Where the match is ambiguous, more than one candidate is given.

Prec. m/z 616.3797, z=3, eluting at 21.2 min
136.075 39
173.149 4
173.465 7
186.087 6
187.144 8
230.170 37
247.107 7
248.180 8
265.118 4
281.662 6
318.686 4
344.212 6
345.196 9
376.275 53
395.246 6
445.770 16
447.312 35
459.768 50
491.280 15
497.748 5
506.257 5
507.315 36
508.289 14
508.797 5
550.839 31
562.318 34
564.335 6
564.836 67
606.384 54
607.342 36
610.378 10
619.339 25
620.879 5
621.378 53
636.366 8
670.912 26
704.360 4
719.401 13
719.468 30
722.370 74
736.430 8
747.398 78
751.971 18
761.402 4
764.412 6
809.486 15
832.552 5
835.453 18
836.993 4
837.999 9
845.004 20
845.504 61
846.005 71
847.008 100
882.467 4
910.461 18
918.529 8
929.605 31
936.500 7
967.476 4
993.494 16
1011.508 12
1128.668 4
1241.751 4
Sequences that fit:
* [+229.1629]-DSK[+229.1629]EPLIVMK[+229.1629] - 99%
Mods: a TMT 6/10/11-plex tag on the N-terminus, a TMT 6/10/11-plex tag on K3 and a TMT 6/10/11-plex tag on K10; Monoisotopic mass: 1846.1206 Da; Mass error: -1.8 ppm; Matched intensity: 38%; Source protein: Uncharacterized protein (CTHT_0032500, G0S574); Protein positions: 249-258; Protein's organism: Chaetomium thermophilum; Precursor neutral mass: 1846.117 Da
Peak identities: 230.170 tag ion | 345.196 b1 | 376.275 y1 | 395.246 b3^2+ | 459.768 b4^2+ | 507.315 y2 | 508.289 b5^2+ | 564.836 b6^2+ | 606.384 y3 | 610.378 prec-18^3+ | 621.378 b7^2+ | 670.912 b8^2+ | 719.468 y4 | 736.430 b9^2+ | 751.971 y9^2+ | 832.552 y5 | 918.529 b4 | 929.605 y6 | 1128.668 b6 | 1241.751 b7
Probably mixed in: [+229.1629]-NFAGQYTIDC[+57.0215]AK[+229.1629] (3+), giving 447.312 y2 | 491.280 b2 | 562.318 b3 | 607.342 y3 | 619.339 b4 | 722.370 y4 | 747.398 b5 | 835.453 y5 | 910.461 b6 | 936.500 y6 | 1011.508 b7

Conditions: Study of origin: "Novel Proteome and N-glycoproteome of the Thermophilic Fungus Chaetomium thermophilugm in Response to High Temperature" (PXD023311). Species sampled: Thermochaetoides thermophila. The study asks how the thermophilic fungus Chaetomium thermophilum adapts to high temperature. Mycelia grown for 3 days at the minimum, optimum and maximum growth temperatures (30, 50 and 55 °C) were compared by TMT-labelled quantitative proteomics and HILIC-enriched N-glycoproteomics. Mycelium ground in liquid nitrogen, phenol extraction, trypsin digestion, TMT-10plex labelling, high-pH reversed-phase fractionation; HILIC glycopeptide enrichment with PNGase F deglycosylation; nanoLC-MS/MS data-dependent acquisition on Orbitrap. The sample: strain: CGMCC 3.17990; material: mycelium; medium: CCM medium; time: 3 days growth; temperature: 30, 50 and 55 °C mixed in one TMT set; fraction: 8. The proteins were cleaved with trypsin. MS/MS on Q Exactive Plus, fragmentation by HCD.